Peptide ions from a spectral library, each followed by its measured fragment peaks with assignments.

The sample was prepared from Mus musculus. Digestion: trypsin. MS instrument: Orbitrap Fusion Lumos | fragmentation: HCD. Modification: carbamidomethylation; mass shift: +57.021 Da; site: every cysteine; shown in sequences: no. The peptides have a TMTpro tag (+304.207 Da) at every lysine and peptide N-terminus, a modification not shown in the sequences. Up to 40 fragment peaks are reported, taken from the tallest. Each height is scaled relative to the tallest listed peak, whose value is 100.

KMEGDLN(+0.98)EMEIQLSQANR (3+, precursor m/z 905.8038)
175.119 34 y1
178.264 19
230.170 42
232.177 11
272.136 11 y2-NH3
305.215 21 cleaved tag
323.226 22
360.199 15 y3
369.262 15 b1 2+
488.257 11 y4
499.305 18 b3 2+
508.342 20
575.290 33 y5
585.329 94 b5 2+
641.870 22 b6 2+
688.375 27 y6
699.384 54 b7 2+
763.905 34 b8 2+
799.409 11 y7-NH3
816.433 40 y7
829.424 12 b9 2+
893.948 29 b10 2+
894.448 34 b10 2+ isotope
929.518 39 y8
1009.513 12
1010.515 14
1014.531 25
1058.559 21 y9
1189.600 30 y10
1242.643 13
1243.642 16
1278.635 34
1281.146 50
1301.631 17
1318.644 100 y11
1416.651 11 y12-NH3
1433.673 31 y12
1434.673 36 y12 isotope
1546.754 30 y13
1547.760 33 y13 isotope
Probability correct: 99%